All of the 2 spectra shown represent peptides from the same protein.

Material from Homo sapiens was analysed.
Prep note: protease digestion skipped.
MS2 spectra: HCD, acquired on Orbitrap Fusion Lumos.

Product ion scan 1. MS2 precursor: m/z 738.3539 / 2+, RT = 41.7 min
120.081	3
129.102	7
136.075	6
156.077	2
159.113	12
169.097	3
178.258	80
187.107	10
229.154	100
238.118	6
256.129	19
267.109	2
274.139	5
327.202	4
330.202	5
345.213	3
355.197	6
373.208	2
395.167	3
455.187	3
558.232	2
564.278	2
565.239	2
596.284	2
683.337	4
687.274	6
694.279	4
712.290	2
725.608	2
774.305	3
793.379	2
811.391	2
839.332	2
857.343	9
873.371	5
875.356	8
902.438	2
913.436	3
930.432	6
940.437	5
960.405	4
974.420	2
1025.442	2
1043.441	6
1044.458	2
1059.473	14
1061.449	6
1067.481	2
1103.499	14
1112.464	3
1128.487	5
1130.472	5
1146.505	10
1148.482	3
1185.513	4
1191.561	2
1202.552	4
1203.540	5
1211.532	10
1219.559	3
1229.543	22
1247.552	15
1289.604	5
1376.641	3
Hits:
#1 VSSVYEQHESTPL (confidence 0.99)
Ions assigned:
y2 229.15
b11-H2O 1229.54
b3-H2O 256.13
b11 1247.55
y9 1103.50
b9 1059.47
a2 159.11
b10 1146.51
b2 187.11
b4-H2O 355.20
imm(Y) 136.08
b8 930.43
y3 330.20
y11 1289.60
b10-H2O 1128.49
y8 940.44
b3 274.14
y6 683.34
a11 1219.56
a4 345.21
b2-H2O 169.10
int(EQH) 395.17
y12 1376.64
int(HEST) 455.19
b7 793.38
int(HE) 267.11
a8 902.44
int(YEQH) 558.23
b10-NH3^2 565.24
y7 811.39
b4 373.21

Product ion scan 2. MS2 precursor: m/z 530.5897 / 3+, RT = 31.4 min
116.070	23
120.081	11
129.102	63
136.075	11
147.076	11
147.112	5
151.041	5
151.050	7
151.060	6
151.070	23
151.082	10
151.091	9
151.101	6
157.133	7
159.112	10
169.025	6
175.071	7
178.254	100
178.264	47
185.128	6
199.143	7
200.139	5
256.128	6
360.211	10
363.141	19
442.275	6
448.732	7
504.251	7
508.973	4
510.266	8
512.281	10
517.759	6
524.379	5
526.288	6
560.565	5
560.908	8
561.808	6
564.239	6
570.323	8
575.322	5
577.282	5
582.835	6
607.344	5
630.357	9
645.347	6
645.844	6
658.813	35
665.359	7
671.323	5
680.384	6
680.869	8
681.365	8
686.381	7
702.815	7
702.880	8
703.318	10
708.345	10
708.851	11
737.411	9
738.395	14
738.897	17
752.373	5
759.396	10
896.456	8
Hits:
#1 SSVYEQHESTPLRG (confidence 0.99)
Ions assigned:
y11^2 658.81
y12^2 iso1 708.85
a2 147.08
imm(Y) 136.08
y12^2 708.35
y7 759.40
y6 630.36
y8 896.46
y9-NH3^2 504.25
y8^2 448.73
b2 175.07
b3-H2O 256.13
y4 442.28
y10^2 577.28

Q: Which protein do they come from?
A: Fibronectin (FN1, P02751).